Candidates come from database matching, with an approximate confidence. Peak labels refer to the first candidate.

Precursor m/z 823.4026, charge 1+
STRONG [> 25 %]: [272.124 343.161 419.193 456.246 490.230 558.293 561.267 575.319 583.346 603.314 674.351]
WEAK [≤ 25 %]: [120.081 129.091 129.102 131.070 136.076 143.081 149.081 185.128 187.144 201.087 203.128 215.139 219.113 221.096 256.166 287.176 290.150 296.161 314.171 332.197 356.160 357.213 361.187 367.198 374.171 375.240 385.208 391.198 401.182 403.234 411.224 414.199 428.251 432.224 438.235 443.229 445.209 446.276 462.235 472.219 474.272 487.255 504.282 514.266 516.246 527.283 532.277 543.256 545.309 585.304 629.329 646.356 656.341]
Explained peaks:
y_2+ +AM 221.096
b_2+ +FA 219.113
b_3+ +A 290.150
b_4+ +E 419.193
b_5+ +A 490.230
b_6+ +I 603.314
b_7+ +A 674.351
y_5-H2O+ 516.246
b_4-H2O+ 401.182
b_5-H2O+ 472.219
b_6-H2O+ 585.304
b_7-H2O+ 656.341
a_4+ 391.198
a_5+ 462.235
a_6+ 575.319
a_7+ 646.356
int(AIA) 256.166
int(AAE) 272.124
int(EAI-H2O) 296.161
int(EAI) 314.171
int(AAEA) 343.161
int(AEAI) 385.208
imm(F) 120.081
Matches: {"FAAEAIAM": "confident, 99%"}
Formula: C37H58N8O11S
Theoretical neutral mass: 822.3946 Da
Mass error: +0.9 ppm
From protein: MAP kinase-interacting serine/threonine-protein kinase 2 (MKNK2, Q9HBH9)
Residues: 395-402
Residues whose order the peaks leave open: F1-A2

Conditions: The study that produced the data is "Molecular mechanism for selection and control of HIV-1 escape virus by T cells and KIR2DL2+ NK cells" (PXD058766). Organisms in this study: Homo sapiens and Human immunodeficiency virus 1. Recorded for this sample: strain: CD4.221-C*12:02; material: B lymphoblastoid cells; treatment: HIV-1 NL4-3 PolV472A infection; genotype: virus Pol V472A mutant; time: 3 days post infection; extract: HLA class I peptides (W6/32 immunoprecipitation); fraction: even fraction pool. Protease: none. The instrument was Q Exactive HF.